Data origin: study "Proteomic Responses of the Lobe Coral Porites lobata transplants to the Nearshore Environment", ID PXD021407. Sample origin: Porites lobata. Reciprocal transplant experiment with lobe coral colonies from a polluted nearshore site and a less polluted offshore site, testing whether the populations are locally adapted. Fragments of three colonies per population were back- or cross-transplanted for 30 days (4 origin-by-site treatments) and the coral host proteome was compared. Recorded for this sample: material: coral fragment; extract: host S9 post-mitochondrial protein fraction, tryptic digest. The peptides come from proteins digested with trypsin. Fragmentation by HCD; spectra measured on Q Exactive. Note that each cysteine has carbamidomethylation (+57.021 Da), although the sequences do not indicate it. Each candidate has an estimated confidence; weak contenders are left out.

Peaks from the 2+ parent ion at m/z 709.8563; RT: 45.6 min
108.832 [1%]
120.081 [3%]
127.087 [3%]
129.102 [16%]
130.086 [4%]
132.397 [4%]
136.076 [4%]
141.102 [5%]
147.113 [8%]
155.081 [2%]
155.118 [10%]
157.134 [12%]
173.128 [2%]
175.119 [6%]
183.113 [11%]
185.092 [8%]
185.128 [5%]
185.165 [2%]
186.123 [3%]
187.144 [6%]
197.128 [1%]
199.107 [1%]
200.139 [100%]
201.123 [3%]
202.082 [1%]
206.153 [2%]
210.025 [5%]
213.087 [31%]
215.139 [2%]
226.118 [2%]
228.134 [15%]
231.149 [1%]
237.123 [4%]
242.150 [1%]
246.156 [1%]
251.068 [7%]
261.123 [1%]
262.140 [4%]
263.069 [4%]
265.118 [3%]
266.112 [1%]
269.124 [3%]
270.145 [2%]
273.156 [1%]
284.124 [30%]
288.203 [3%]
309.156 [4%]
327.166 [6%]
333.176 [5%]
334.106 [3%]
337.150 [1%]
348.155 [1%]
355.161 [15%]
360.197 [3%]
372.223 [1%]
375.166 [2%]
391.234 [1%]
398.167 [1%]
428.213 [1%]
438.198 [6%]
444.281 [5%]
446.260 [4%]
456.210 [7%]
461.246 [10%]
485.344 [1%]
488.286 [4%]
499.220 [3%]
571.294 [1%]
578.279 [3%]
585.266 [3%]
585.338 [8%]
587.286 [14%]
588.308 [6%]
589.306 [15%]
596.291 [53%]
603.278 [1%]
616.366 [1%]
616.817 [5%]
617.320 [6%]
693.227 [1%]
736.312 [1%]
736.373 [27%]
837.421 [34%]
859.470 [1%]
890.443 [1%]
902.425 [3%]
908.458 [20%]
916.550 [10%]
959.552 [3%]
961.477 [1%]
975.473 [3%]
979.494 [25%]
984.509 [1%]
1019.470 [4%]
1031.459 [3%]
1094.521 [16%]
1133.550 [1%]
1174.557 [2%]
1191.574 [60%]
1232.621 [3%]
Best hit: NIPDAATFQTNAR - firm, 99%
Mods: none
Chemical formula: C60H95N19O21
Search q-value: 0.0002
Assignments: 175.119 (y1), 246.156 (y2), 360.197 (y3), 461.246 (y4), 589.306 (y5), 736.373 (y6), 837.421 (y7), 908.458 (y8), 979.494 (y9), 1094.521 (y10), 1191.574 (y11), 596.291 (y11++), 228.134 (b2), 571.294 (y5-H2O), 890.443 (y8-H2O), 961.477 (y9-H2O), 1174.557 (y11-NH3), 587.286 (y11-H2O++), 200.139 (a2), 185.092 (internal PD-CO), 213.087 (internal PD), 284.124 (internal PDA), 355.161 (internal PDAA), 456.210 (internal PDAAT), 603.278 (internal PDAATF), 120.081 (F immonium)